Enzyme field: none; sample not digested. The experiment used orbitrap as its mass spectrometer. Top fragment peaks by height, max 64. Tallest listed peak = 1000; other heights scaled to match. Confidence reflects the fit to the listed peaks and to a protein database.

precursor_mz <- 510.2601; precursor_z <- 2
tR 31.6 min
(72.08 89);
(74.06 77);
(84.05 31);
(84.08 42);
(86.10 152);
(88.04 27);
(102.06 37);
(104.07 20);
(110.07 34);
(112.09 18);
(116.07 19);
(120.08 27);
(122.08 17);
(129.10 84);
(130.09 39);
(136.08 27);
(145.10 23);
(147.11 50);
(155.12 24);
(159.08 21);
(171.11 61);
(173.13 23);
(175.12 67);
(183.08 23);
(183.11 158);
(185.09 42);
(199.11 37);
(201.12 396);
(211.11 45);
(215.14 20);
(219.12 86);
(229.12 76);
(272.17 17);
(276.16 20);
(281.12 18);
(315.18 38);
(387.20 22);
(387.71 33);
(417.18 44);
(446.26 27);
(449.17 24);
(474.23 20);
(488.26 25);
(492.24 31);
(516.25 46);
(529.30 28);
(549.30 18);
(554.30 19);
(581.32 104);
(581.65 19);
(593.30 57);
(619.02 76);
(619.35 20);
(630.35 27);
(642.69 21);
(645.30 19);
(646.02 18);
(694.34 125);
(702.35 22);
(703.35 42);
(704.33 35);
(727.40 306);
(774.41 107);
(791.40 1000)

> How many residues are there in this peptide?
Its length is 9 residues.

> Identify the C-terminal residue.
Residue: lysine (K).

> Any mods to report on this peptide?
Yes. To report: oxidation on M5.

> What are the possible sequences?
EVPTM(+15.99)AVEK - 0.99

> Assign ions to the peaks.
791.40 -> y7; 201.12 -> a2; 727.40 -> y7-CH4SO; 694.34 -> y6; 72.08 -> V immonium; 129.10 -> y1-H2O; 74.06 -> T immonium; 229.12 -> b2; 171.11 -> int AV; 593.30 -> y5; 147.11 -> y1; 516.25 -> int PTM(+15.99)AV; 211.11 -> b2-H2O; 417.18 -> int PTM(+15.99)A; 84.08 -> K-NH3 immonium; 130.09 -> y1-NH3; 102.06 -> a1; 199.11 -> int PT; 84.05 -> E-H2O immonium; 529.30 -> y5-CH4SO; 446.26 -> y4; 630.35 -> y6-CH4SO; 387.20 -> y7-H2O 2+; 276.16 -> y2; 645.30 -> b6

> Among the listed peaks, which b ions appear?
b2 and b6.

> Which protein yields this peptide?
DNA-directed RNA polymerases I and III subunit RPAC1 (POLR1C, O15160), residues 83 to 91.